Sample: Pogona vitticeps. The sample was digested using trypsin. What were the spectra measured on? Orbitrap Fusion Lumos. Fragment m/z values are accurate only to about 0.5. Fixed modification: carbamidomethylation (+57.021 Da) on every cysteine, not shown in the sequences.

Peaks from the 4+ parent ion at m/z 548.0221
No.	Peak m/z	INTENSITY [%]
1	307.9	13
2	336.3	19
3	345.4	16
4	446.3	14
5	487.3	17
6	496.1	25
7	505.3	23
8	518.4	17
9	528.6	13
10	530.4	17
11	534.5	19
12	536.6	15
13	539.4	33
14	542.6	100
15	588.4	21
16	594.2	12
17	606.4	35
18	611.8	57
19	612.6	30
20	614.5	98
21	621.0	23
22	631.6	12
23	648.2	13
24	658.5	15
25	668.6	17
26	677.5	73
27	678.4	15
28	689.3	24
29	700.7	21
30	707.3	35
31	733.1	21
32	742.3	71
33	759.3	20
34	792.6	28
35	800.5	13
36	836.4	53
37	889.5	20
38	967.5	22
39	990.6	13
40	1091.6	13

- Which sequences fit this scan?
  1. RSSSSTTEMMTTFKPALSAR (99%)

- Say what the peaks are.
  614.5 = y(6) | 677.5 = y(12)++ | 742.3 = y(13)++ or y(7) | 611.8 = y(11)++ | 836.4 = b(8) | 606.4 = b(6) | 707.3 = b(7) | 792.6 = y(14)++ | 496.1 = y(9)++ | 689.3 = b(7)-H2O | 505.3 = b(5) | 967.5 = b(9) | 733.1 = y(13)-H2O++ | 588.4 = b(6)-H2O | 889.5 = y(8) | 487.3 = b(5)-H2O | 668.6 = y(12)-H2O++ | 446.3 = y(4) | 990.6 = y(9) | 1091.6 = y(10) | 307.9 = y(6)++

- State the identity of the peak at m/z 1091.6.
  m/z 1091.6 is due to y(10), that is, the last 10 residues (TTFKPALSAR), charge 1+.

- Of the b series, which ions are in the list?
  b5, b6, b7, b8 and b9.